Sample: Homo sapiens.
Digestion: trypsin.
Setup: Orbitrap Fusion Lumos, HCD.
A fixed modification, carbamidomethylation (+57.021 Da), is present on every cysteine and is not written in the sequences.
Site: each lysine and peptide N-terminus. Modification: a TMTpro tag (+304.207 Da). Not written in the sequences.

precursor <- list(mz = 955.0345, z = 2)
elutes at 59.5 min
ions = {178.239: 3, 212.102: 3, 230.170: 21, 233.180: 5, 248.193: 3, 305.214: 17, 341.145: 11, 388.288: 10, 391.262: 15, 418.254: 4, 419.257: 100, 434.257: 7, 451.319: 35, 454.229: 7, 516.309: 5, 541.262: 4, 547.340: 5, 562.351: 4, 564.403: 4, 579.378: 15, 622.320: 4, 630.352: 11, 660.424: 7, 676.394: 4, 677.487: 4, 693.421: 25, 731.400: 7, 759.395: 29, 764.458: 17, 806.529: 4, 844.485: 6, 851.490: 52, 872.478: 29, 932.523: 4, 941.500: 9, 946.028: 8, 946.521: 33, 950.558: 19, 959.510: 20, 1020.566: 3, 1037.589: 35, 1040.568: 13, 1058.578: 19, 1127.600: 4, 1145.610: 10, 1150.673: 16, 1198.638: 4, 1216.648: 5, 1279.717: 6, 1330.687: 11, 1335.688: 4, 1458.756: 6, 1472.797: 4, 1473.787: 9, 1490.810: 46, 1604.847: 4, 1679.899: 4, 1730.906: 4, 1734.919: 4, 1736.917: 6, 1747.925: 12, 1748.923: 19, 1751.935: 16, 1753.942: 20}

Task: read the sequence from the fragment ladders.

The precursor appears at m/z 955.0345 with charge 2+; its neutral mass is 1908.054 Da.

From a start of water plus a proton (19.018), the y ions read from the C-terminal end:
y1 451.319: +432.301 = K(+304.21)
y2 579.378: +128.059 = Q
y3 693.421: +114.043 = N
y4 764.458: +71.037 = A
y5 851.490: +87.032 = S
y6 950.558: +99.068 = V
y7 1037.589: +87.031 = S
y8 1150.673: +113.084 = L/I
y9 1279.717: +129.044 = E
y11 1490.810: +211.093 = tentatively N + P, order unknown
Difference between MH+ and the last y ion: 418.25 = N with the terminal +304.21

b series | from N-terminus | start H+ (1.007):
b1 419.257: +418.250 = N with the terminal +304.21
b2 516.309: +97.052 = P
b3 630.352: +114.043 = N
b4 759.395: +129.043 = E
b5 872.478: +113.083 = L/I
b6 959.510: +87.032 = S
b7 1058.578: +99.068 = V
b8 1145.610: +87.032 = S
b9 1216.648: +71.038 = A
b10 1330.687: +114.039 = N
b11 1458.756: +128.069 = Q
Delta (MH+ - H2O - last b): 432.30 = K(+304.21)

The match is the peptide NPNELSVSANQK. Its calculated mass is 1908.056 Da. Telling L from I takes more than these masses.

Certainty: 99%
Peak identities: [(451.319, "y1"), (579.378, "y2"), (693.421, "y3"), (764.458, "y4"), (851.490, "y5"), (950.558, "y6"), (1037.589, "y7"), (1150.673, "y8"), (1279.717, "y9"), (1490.810, "y11"), (419.257, "b1"), (516.309, "b2"), (630.352, "b3"), (759.395, "b4"), (872.478, "b5"), (959.510, "b6"), (1058.578, "b7"), (1145.610, "b8"), (1216.648, "b9"), (1330.687, "b10"), (1458.756, "b11"), (562.351, "y2-NH3"), (676.394, "y3-NH3"), (1020.566, "y7-NH3"), (1472.797, "y11-H2O"), (1473.787, "y11-NH3"), (941.500, "b6-H2O"), (1040.568, "b7-H2O"), (1127.600, "b8-H2O"), (1198.638, "b9-H2O"), (391.262, "a1"), (731.400, "a4"), (844.485, "a5"), (946.028, "prec-H2O^2"), (946.521, "prec-NH3^2"), (212.102, "internal-PN"), (341.145, "internal-PNE"), (454.229, "internal-PNEL"), (541.262, "internal-PNELS"), (305.214, "intact tag")]